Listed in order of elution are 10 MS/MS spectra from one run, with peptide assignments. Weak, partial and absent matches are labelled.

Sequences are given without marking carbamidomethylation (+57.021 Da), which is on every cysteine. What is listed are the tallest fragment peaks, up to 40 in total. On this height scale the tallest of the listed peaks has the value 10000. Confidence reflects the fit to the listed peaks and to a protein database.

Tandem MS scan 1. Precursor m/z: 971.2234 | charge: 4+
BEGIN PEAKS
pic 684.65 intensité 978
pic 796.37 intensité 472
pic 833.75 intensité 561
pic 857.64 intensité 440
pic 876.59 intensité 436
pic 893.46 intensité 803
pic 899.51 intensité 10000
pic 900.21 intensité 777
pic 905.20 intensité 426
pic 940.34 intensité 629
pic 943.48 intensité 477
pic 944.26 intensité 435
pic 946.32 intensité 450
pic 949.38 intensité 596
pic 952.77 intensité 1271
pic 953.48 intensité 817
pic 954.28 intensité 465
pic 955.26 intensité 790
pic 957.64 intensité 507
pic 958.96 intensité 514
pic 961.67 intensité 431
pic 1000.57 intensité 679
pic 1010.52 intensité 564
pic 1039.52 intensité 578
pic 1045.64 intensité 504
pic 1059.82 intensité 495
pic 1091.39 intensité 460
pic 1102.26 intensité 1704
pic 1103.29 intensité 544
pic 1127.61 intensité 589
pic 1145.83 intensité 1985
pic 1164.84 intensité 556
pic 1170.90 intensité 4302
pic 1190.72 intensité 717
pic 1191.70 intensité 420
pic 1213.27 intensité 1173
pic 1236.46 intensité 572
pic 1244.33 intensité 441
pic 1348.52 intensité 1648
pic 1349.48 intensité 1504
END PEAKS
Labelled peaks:
b33^3	1170.90
b21^2	1145.83
b20^2	1102.26
b17^2	953.48
y9	1000.57
b19^2	1045.64
y8	943.48
Peptide candidates:
1. KVYVEGSSSDIQVPMREIALSPTTGSFGEEENAPVR selected as M+2: likely
2. KVYVEGSSSDIQ[Deamidated]VPMREIALSPTTGSFGEEENAPVR selected as M+1: long shot
3. KVYVEGSSSDIQVPMREIALSPTTGSFGEEEN[Deamidated]APVR selected as M+1: long shot

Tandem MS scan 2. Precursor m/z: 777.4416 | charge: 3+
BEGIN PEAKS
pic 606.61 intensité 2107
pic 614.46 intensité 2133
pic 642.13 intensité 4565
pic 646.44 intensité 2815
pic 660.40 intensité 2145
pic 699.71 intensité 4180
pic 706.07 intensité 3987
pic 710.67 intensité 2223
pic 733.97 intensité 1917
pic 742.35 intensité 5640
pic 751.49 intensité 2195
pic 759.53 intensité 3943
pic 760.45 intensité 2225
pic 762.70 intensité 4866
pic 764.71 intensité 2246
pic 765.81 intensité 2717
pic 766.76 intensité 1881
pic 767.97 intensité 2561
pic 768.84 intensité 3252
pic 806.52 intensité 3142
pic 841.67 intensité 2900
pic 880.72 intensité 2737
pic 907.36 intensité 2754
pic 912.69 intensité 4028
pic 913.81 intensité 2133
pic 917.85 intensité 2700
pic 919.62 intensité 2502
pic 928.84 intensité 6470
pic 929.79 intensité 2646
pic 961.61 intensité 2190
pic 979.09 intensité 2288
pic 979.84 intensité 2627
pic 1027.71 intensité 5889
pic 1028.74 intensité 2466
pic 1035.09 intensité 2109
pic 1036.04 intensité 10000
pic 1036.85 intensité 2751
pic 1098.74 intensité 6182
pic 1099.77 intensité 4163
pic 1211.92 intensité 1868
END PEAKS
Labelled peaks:
y19^2	1036.04
y17^2	928.84
b13^2	762.70
b12^2	706.07
y8	806.52
b16^2	907.36
y14^2	765.81
y9	919.62
y18^2	979.09
Peptide candidates:
1. MKLTPVEQEKLLIFAAGELAK selected as M+1: very likely
Modified residues: none; Calculated mass: 2328.3127 Da; Bond coverage: 7 of 20; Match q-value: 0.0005

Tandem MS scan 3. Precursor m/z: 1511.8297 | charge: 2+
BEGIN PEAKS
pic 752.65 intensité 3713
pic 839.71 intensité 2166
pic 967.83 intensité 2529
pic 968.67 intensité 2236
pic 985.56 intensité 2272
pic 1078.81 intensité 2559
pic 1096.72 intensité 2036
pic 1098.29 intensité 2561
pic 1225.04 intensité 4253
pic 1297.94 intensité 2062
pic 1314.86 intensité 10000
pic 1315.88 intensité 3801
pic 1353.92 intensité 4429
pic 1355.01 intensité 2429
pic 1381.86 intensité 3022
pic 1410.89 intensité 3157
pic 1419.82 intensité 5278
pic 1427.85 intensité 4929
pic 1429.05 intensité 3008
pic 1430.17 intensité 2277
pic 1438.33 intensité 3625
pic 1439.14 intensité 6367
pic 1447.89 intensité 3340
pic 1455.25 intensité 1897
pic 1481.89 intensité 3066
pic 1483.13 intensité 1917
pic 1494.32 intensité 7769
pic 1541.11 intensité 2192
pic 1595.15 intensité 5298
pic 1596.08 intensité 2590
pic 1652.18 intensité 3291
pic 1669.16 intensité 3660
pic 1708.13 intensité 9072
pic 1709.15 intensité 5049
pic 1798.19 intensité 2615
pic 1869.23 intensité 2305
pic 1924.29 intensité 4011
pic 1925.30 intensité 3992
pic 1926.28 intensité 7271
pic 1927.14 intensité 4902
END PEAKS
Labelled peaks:
y11	1314.86
b17	1708.13
y17	1926.28
b16	1595.15
b17 13C	1709.15
y12	1427.85
y17 13C	1927.14
b14	1353.92
b13	1225.04
b19	1924.29
b19 13C	1925.30
y11 13C	1315.88
b8	752.65
y14	1669.16
b15	1481.89
y12 13C	1429.05
y15	1798.19
b16 13C	1596.08
b11-H2O	1078.81
b10	967.83
b14 13C	1355.01
y16	1869.23
y8	985.56
y13	1541.11
b9	839.71
y11-NH3	1297.94
b11	1096.72
y27^2	1455.25
Peptide candidates:
1. LAGGKLVLSKEGAEQIISEIQNQLQNLK selected as M+1: near certain
Modified residues: none; Calculated mass: 3020.6870 Da; Bond coverage: 13 of 27; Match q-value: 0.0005

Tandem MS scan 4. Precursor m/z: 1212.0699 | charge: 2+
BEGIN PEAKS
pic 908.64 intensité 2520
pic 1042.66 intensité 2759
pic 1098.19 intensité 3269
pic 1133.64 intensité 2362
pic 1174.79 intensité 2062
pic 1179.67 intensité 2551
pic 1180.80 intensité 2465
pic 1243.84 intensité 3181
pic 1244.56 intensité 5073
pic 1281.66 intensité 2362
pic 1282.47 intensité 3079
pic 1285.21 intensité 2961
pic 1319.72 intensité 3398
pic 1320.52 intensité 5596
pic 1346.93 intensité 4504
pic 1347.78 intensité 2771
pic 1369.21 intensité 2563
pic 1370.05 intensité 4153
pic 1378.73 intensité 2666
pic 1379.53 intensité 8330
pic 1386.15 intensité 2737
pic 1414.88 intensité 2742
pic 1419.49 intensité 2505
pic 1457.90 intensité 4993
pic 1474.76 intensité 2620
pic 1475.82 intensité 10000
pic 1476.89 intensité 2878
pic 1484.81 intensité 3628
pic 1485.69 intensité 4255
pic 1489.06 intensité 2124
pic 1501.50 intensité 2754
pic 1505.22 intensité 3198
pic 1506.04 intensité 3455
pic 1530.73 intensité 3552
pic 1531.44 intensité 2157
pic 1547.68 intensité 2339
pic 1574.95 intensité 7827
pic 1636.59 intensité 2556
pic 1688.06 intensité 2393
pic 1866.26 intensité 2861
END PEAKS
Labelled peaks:
y12	1475.82
y13	1574.95
y11	1346.93
y12 13C	1476.89
y11 13C	1347.78
y15^2	908.64
y14	1688.06
b10-NH3	1174.79
Peptide candidates:
1. SFEDEKLVENFTTMYDTILK: likely

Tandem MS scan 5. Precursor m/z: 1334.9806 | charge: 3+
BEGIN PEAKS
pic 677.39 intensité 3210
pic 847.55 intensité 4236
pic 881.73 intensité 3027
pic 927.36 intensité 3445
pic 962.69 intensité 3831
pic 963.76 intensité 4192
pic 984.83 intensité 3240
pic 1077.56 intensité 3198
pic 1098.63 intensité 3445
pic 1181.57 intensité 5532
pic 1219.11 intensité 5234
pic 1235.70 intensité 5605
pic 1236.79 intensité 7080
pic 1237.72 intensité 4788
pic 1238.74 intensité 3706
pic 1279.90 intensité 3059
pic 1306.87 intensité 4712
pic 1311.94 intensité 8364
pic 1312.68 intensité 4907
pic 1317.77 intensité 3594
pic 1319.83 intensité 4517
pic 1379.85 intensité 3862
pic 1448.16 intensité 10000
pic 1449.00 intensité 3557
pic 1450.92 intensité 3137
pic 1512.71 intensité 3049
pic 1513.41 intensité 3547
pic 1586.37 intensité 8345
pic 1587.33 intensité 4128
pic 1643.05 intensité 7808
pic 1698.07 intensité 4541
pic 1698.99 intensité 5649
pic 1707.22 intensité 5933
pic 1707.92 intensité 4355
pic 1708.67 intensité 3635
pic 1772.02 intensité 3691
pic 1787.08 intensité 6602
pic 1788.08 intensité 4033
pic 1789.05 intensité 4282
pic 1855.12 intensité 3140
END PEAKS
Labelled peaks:
y26^2	1448.16
y23^2	1311.94
y28^2	1586.37
y29^2	1643.05
y30^2	1707.22
y14 13C	1698.99
y31^3	1181.57
y32^3	1219.11
y14	1698.07
y7	847.55
y8	962.69
y19^2	1098.63
y5	677.39
y9	1077.56
b11	1279.90
y27^2	1512.71
Peptide candidates:
1. YAILKEIFEGN[Deamidated]TPLSENDIGVTEDQFDDAVNFLKR selected as M+1: toss-up
2. YAILKEIFEGNTPLSEN[Deamidated]DIGVTEDQFDDAVNFLKR selected as M+1: long shot
3. YAILKEIFEGNTPLSENDIGVTEDQ[Deamidated]FDDAVNFLKR selected as M+1: long shot

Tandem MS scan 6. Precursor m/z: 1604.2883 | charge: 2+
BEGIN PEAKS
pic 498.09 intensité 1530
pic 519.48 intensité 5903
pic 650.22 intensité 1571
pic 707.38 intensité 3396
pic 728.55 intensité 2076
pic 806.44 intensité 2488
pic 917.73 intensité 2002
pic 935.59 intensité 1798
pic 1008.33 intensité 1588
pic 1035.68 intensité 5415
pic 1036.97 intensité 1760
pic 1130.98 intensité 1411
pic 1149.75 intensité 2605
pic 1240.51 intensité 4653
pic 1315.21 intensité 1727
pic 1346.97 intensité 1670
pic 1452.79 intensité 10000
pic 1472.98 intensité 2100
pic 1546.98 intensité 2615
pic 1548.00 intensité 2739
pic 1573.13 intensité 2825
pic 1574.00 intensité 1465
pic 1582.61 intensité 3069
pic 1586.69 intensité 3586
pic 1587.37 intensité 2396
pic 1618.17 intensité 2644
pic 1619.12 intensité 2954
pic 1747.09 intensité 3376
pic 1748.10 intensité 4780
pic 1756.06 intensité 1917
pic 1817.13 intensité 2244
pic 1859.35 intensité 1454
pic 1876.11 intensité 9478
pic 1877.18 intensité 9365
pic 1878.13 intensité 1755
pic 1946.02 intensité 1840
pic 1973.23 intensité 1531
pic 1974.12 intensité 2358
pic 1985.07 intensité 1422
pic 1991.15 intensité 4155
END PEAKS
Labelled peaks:
y26^2	1452.79
y4	519.48
y15	1748.10
y6	707.38
y14	1619.12
y13	1548.00
y10	1149.75
y7	806.44
y17-H2O	1974.12
b17	1817.13
b7	728.55
y8-H2O	917.73
b18	1946.02
y8	935.59
y9	1036.97
y24^2	1346.97
y5	650.22
y20-H2O^2	1130.98
Peptide candidates:
1. GMDIVIVTTANTDEEARELLTQ[Deamidated]VGMPFQK: toss-up
2. GMDIVIVTTAN[Deamidated]TDEEARELLTQVGMPFQK: long shot

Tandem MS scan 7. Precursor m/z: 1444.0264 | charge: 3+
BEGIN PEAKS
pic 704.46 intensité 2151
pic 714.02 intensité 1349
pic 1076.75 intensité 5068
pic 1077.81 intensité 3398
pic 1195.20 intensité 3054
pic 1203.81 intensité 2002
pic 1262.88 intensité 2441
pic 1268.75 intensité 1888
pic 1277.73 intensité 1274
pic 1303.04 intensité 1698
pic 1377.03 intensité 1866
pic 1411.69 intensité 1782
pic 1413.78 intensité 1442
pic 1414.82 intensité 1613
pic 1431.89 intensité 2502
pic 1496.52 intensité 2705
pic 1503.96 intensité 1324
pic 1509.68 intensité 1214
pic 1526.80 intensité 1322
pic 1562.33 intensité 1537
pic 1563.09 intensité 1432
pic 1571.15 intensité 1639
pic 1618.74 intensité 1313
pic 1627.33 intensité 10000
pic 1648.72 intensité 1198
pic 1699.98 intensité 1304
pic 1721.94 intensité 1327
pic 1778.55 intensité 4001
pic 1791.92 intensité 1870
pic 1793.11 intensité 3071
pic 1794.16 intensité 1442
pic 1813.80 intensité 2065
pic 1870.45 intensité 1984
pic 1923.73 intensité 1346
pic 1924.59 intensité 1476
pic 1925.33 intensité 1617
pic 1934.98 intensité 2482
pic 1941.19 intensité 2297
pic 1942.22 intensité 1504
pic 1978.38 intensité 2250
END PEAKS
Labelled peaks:
b30^2	1627.33
y10	1076.75
b33^2	1778.55
y10 13C	1077.81
y16 or b17	1793.11
y22-H2O^2	1195.20
y13	1431.89
b36^2	1934.98
y6	704.46
b35^2	1870.45
y38^3	1377.03
y12	1303.04
y13-NH3	1414.82
b29-H2O^2	1562.33
b32^2	1721.94
b12	1277.73
Peptide candidates:
1. TTDVTGIIHLPEGVEMVMPGDN[Deamidated]TEM[Oxidation]N[Deamidated]VELISTIAIEEGTR: long shot
2. TTDVTGIIHLPEGVEMVMPGDN[Deamidated]TEM[Oxidation]NVELISTIAIEEGTR selected as M+1: long shot
3. TTDVTGIIHLPEGVEMVM[Oxidation]PGDN[Deamidated]TEMN[Deamidated]VELISTIAIEEGTR: long shot

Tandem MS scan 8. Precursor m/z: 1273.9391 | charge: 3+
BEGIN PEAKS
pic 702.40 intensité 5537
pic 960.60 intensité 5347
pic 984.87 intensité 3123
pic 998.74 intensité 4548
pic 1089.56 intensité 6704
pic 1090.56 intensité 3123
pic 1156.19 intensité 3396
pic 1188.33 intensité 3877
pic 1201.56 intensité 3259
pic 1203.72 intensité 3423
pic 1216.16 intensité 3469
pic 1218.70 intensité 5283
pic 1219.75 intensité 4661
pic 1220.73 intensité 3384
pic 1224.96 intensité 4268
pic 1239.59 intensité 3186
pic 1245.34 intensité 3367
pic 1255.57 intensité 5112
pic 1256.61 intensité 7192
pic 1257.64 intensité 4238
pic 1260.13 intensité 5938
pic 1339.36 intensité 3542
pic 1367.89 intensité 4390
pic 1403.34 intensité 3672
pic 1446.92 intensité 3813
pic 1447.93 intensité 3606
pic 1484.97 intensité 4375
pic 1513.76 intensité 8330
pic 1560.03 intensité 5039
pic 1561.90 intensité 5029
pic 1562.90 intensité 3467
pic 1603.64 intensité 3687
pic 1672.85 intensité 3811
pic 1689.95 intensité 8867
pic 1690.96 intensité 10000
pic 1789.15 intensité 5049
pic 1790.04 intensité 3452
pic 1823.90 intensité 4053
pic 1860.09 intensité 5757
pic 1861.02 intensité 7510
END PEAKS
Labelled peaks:
y14 13C	1690.96
y14	1689.95
y16 13C	1861.02
y9	1089.56
y16	1860.09
y6	702.40
y8	960.60
y10	1218.70
y15	1789.15
b29^2	1560.03
y13	1561.90
y10 13C	1219.75
y22^2	1224.96
y12	1446.92
b30^2	1603.64
y12 13C	1447.93
y13 13C	1562.90
y15 13C	1790.04
b24^2	1245.34
y9 13C	1090.56
Peptide candidates:
1. EQGSPKYLLAN[Deamidated]GLGSDTDIAVQDDIEEEESLDIVR: toss-up
2. EQGSPKYLLANGLGSDTDIAVQ[Deamidated]DDIEEEESLDIVR: long shot
3. EQGSPKYLLANGLGSDTDIAVQDDIEEEESLDIVR selected as M+1: long shot
4. EQ[Deamidated]GSPKYLLANGLGSDTDIAVQDDIEEEESLDIVR: long shot

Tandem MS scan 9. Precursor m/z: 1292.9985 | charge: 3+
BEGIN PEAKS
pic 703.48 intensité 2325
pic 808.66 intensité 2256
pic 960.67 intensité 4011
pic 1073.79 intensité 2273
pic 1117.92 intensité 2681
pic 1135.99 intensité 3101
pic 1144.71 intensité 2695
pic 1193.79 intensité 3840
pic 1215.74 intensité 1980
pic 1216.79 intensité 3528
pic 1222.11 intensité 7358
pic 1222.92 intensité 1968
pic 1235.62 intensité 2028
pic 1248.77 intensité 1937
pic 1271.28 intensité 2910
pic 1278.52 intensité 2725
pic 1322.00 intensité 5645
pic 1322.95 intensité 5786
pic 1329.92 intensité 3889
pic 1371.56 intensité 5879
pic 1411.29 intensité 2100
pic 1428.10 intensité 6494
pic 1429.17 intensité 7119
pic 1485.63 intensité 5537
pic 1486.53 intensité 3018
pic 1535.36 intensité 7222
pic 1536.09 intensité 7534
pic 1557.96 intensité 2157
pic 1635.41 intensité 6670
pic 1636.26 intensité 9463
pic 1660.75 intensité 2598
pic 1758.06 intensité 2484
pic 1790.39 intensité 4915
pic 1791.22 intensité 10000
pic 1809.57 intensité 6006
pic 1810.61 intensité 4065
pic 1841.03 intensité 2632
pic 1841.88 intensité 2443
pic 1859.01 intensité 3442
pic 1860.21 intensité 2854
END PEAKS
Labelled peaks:
y23^2 or y35-H2O^3	1222.11
y29^2	1535.36
y14	1429.17
y31^2	1635.41
b35^2	1809.57
y34^2	1790.39
y9	960.67
y13	1329.92
y18	1859.01
b11	1135.99
y18 13C	1860.21
y11	1144.71
b11-H2O or y32-H2O^3	1117.92
y35^2	1841.03
y17	1758.06
y7	703.48
y10	1073.79
b8	808.66
y15	1557.96
y12	1215.74
Peptide candidates:
1. VPTPNVSLVDLVAELNQ[Deamidated]EVTAEEVNAALKEAAEGDLK: toss-up
2. VPTPNVSLVDLVAELN[Deamidated]QEVTAEEVNAALKEAAEGDLK: toss-up

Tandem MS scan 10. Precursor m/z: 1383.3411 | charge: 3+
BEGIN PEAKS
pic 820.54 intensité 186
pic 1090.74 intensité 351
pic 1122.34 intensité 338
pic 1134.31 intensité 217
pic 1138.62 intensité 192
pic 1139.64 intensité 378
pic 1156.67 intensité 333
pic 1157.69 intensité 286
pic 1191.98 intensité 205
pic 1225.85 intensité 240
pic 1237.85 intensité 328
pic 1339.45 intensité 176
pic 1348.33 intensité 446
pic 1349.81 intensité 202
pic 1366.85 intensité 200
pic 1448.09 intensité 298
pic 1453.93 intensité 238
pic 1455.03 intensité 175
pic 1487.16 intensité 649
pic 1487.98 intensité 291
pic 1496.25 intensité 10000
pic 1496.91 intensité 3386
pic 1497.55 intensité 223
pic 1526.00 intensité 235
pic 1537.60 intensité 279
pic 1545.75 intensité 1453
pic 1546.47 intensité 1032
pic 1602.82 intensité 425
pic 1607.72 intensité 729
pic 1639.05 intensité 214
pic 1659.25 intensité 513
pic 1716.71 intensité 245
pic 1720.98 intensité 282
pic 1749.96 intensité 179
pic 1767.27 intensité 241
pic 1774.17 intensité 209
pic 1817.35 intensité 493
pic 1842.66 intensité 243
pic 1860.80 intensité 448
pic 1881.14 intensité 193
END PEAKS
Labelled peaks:
y29^2	1496.25
y30^2	1546.47
b26^2	1348.33
y11	1090.74
b11	1156.67
y12	1237.85
b11 13C	1157.69
y30-H2O^2	1537.60
a12	1225.85
y14	1453.93
y34^2	1774.17
b23^2	1191.98
y13-NH3	1349.81
y13	1366.85
b19	1881.14
y8	820.54
y14 13C	1455.03
Peptide candidates:
1. ANQNSSNDLLVPGAAQ[Deamidated]AIDQ[Deamidated]MKLEIASEFGVNLGADTTSR: toss-up
2. ANQNSSN[Deamidated]DLLVPGAAQAIDQ[Deamidated]MKLEIASEFGVNLGADTTSR: long shot
3. ANQNSSN[Deamidated]DLLVPGAAQ[Deamidated]AIDQMKLEIASEFGVNLGADTTSR: long shot

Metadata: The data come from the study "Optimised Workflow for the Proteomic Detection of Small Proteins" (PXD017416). The sample analysed here came from Bacillus subtilis subsp. subtilis str. 168. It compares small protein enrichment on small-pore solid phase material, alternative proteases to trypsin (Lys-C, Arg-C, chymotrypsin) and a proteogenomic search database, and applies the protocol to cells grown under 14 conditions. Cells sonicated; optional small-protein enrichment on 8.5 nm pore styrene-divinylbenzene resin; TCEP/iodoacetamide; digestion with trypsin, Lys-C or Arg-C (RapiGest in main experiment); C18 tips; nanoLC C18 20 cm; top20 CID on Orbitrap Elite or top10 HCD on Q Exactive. Conditions of this sample: strain: 168 trp+; material: cells (intracellular proteins); extract: Arg-C digest; method: LTQ Orbitrap Elite, CID. The protein sample was treated with trypsin for digestion. Acquired with CID fragmentation. Fragment tolerance: 0.5 m/z.